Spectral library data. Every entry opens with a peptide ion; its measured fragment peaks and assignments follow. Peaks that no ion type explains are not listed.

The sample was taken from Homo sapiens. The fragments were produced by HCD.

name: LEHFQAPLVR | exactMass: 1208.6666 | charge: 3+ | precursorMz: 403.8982
(110.07 22) "Imm-H", (120.08 30) "Imm-F", (158.09 4) "y1-NH3",
(175.12 40) "y1", (183.15 15) "internal PL-CO", (211.15 15) "internal PL",
(215.14 3) "a2", (242.67 19) "y4^2", (249.10 20) "internal EH-H2O",
(257.16 10) "y2-NH3", (267.11 17) "internal EH", (274.19 25) "y2",
(276.14 3) "internal FQ", (285.14 13) "internal HF", (380.19 14) "b3",
(387.27 40) "y3", (467.30 10) "y4-NH3", (484.33 100) "y4",
(527.26 3) "b4", (555.37 10) "y5", (627.33 3) "a5",
(655.32 4) "b5", (683.42 4) "y6", (830.49 3) "y7"
$$$$
Probability correct: 0.99

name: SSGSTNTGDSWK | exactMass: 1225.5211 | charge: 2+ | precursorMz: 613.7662
(129.10 65) "y1-H2O", (130.09 9) "y1-NH3", (145.06 11) "internal SG",
(147.08 97) "a2", (147.11 18) "y1", (157.06 25) "b2-H2O",
(175.07 78) "b2", (214.08 71) "b3-H2O", (232.09 10) "b3",
(274.10 12) "internal TGD", (333.19 13) "y2", (402.16 13) "b5-H2O",
(420.22 56) "y3", (445.70 42) "y8-H2O^2", (517.73 12) "y10-H2O^2",
(535.25 17) "y4", (592.27 71) "y5", (693.32 62) "y6",
(807.36 94) "y7", (891.37 14) "y8-NH3", (908.42 77) "y8",
(995.45 64) "y9", (1052.46 100) "y10"
$$$$
Probability correct: 0.99

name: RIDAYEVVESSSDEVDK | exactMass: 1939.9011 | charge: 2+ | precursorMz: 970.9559
(129.10 28) "y1-H2O", (130.09 28) "y1-NH3", (136.08 39) "Imm-Y",
(147.11 65) "y1", (244.13 11) "y2-H2O", (262.14 100) "y2",
(350.14 9) "internal DAY", (361.21 40) "y3", (385.22 61) "b3",
(456.26 9) "b4", (472.24 16) "y4-H2O", (490.25 40) "y4",
(605.27 12) "y5", (619.32 12) "b5", (692.31 12) "y6",
(748.36 33) "b6", (779.34 11) "y7", (847.43 41) "b7",
(866.37 32) "y8", (946.50 49) "b8", (961.96 23) "parent-H2O^2",
(962.45 59) "parent-NH3^2", (995.42 25) "y9", (1075.54 53) "b9",
(1094.49 11) "y10", (1162.58 17) "b10", (1451.66 31) "b13",
(1556.71 16) "y14", (1580.70 38) "b14", (1679.79 21) "b15",
(1794.79 26) "b16"
$$$$
Probability correct: 0.99